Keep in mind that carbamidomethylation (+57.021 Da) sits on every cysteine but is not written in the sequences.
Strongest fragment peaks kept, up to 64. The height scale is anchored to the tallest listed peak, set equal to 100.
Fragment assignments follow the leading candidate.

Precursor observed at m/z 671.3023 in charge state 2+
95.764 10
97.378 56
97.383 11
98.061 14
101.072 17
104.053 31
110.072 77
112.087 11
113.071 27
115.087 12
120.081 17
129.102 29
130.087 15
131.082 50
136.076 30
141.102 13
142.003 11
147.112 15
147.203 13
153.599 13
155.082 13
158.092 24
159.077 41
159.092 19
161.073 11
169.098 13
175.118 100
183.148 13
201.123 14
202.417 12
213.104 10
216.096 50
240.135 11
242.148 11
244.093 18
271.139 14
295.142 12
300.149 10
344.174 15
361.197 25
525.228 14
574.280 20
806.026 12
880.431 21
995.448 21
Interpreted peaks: 175.12 [y(1) +R], 361.20 [y(2) +W], 880.43 [y(7)], 995.45 [y(8) +D], 159.08 [b(2) +SA], 216.10 [b(3) +G], 158.09 [y(1)-NH3], 344.17 [y(2)-NH3], 131.08 [a(2)], 244.09 [int. DGA], 104.05 [Imm-M], 112.09 [Imm-R-NH3], 136.08 [Imm-Y], 159.09 [Imm-W]
Best match: SAGMDGAVYEWR, 0.99
Molecular formula: C58H84N16O19S
Monoisotopic mass: 1340.5819 Da
Share of listed intensity explained: 46%
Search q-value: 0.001
Protein match: Uncharacterized protein (CHLRE_04g217914v5, A0A2K3DTF4)
Taxon: Chlamydomonas reinhardtii
Peptide ends: one end was not made by the enzyme
Order not shown by the fragments: S1-A2, G6-E10

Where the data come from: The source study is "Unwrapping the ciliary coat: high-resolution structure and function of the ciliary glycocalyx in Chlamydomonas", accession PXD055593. The sample originates from Chlamydomonas reinhardtii. Sample details: strain: M32; genotype: wild type; material: isolated cilia. Proteins were proteolysed with trypsin. The fragmentation method was HCD, and the measurements were made on Q Exactive HF.